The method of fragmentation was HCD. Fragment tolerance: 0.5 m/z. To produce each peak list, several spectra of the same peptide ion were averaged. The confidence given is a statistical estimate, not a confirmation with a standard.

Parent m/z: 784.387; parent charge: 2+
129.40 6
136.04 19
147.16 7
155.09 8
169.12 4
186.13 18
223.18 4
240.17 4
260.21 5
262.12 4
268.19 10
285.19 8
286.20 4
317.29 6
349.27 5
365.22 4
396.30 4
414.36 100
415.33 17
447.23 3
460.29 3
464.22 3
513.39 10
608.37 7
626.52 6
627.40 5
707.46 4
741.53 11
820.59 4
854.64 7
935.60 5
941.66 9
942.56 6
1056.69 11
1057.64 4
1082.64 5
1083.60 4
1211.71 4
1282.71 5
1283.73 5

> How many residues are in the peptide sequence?
The peptide has 14 residues.

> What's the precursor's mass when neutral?
Using (m/z − 1.00728) × 2, the mass is 1566.759 Da.

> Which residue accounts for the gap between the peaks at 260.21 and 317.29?
The separation is 57.08, consistent with glycine (G) at residue mass 57.02.

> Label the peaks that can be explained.
147.16 -> y1, 260.21 -> y2, 317.29 -> y3, 414.36 -> y4, 513.39 -> y5, 626.52 -> y6, 741.53 -> y7, 854.64 -> y8, 941.66 -> y9, 1056.69 -> y10, 365.22 -> b3, 396.30 -> y4-H2O, 223.18 -> a2, 415.33 -> y4 13C, 1057.64 -> y10 13C

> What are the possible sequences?
YSNM(+15.99)DSLDLVPGLK
Conf.: 99%

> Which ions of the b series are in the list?
b3.

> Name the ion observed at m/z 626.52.
That peak, m/z 626.52, is y6: the last 6 residues (LVPGLK), charge 1+.

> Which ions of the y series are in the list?
y1, y2, y3, y4, y5, y6, y7, y8, y9 and y10.

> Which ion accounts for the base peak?
The ion y4 gives the peak at m/z 414.36; it corresponds to the last 4 residues (PGLK), charge 1+.